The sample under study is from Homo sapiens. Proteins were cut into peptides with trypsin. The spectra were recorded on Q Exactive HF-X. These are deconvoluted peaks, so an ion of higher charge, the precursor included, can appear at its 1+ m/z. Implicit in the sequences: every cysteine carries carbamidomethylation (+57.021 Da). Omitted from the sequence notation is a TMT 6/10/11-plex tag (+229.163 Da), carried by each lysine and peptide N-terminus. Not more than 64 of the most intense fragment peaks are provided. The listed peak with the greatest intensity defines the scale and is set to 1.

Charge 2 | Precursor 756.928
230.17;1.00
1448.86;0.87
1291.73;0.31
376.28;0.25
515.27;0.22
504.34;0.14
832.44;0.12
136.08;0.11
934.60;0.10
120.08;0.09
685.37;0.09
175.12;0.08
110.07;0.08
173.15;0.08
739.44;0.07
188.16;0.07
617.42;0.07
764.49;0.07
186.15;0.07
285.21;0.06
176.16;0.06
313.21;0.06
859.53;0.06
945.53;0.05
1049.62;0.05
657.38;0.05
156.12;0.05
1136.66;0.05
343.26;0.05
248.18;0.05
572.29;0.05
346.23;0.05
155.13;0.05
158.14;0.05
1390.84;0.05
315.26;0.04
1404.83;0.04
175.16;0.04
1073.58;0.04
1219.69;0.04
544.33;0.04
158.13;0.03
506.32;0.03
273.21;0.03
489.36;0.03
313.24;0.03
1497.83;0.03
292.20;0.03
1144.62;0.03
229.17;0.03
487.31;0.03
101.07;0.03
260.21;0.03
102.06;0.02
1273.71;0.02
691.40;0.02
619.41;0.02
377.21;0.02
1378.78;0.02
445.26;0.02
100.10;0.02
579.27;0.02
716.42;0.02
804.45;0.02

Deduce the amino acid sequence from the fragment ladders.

The precursor's neutral mass is 1511.841 Da, given m/z 756.928 and charge 2+.

y ladder as read from the C-terminus, with water plus a proton (19.018) as the base:
y1 376.28: +357.26 = K(+229.16)
y2 504.34: +128.06 = Q
y3 617.42: +113.08 = L/I
y4 764.49: +147.07 = F
y6 934.60: +170.11 = tentatively A + V, or G + L/I, order unknown
y7 1049.62: +115.02 = D
y8 1136.66: +87.04 = S
Last y ion to whole peptide (MH+): 376.19 = M(+15.99) with the terminal +229.16

For the b series, read from the N-terminus and start from a proton (1.007):
b1 377.21: +376.20 = M(+15.99) with the terminal +229.16
b3 579.27: +202.06 = tentatively A + M, or D + S, order unknown

What the steps support is M[Oxidation]SD(170.11 Da)FLQK; they leave the rest open. L stands for leucine or isoleucine, which have the same mass.

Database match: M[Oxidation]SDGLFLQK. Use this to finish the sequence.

Gap 170.11 -> GL (170.106)
Whole peptide: calculated 1511.842 Da, measured 1511.841.

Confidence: 99%
Labelled peaks: 101.07 (Imm-Q), 120.08 (Imm-F), 230.17 (whole tag), 376.28 (y1), 377.21 (b1), 487.31 (y2-NH3), 504.34 (y2), 515.27 (b3-CH4SO), 572.29 (b4-CH4SO), 579.27 (b3), 617.42 (y3), 685.37 (b5-CH4SO), 764.49 (y4), 832.44 (b6-CH4SO), 934.60 (y6), 945.53 (b7-CH4SO), 1049.62 (y7), 1073.58 (b8-CH4SO), 1136.66 (y8)